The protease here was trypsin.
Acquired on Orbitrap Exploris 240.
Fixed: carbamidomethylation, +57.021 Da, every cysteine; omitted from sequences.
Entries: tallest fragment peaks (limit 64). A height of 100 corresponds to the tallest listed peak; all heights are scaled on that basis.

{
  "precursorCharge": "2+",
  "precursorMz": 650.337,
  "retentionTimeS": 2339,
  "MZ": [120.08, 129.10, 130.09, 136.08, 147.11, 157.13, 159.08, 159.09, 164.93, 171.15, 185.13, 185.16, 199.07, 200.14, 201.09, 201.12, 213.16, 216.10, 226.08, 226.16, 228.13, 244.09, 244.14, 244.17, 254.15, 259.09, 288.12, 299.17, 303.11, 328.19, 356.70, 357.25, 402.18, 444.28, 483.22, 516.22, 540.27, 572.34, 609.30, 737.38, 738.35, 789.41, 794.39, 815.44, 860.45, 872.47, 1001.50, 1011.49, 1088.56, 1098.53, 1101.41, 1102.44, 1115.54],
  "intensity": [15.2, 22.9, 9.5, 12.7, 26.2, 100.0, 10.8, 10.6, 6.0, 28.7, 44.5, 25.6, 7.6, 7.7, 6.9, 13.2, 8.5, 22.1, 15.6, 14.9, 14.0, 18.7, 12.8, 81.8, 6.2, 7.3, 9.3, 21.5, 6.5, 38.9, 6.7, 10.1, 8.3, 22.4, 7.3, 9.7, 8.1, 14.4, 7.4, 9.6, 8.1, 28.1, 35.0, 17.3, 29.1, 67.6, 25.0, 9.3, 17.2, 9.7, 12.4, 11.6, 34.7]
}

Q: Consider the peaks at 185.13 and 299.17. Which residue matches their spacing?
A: The gap amounts to 114.04; the matching residue is asparagine (N) at residue mass 114.04.

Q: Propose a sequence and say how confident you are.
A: ALNEGGWQSLPK, probability 99%

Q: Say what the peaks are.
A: 129.10: y1-H2O, 130.09: y1-NH3, 147.11: y1, 157.13: a2, 159.09: W immonium, 185.13: b2, 200.14: int(LN-CO), 201.12: int(SL), 216.10: int(QS), 226.08: int(NE-H2O), 226.16: y2-H2O, 228.13: int(LN), 244.09: int(NE), 244.17: y2, 299.17: b3, 357.25: y3, 402.18: int(WQS), 444.28: y4, 572.34: y5, 815.44: y7, 872.47: y8, 1001.50: y9, 1098.53: y10-NH3, 1115.54: y10

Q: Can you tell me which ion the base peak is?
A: m/z 157.13 corresponds to a2, i.e. the first 2 residues (AL), charge 1+, minus CO.

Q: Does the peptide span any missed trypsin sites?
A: None.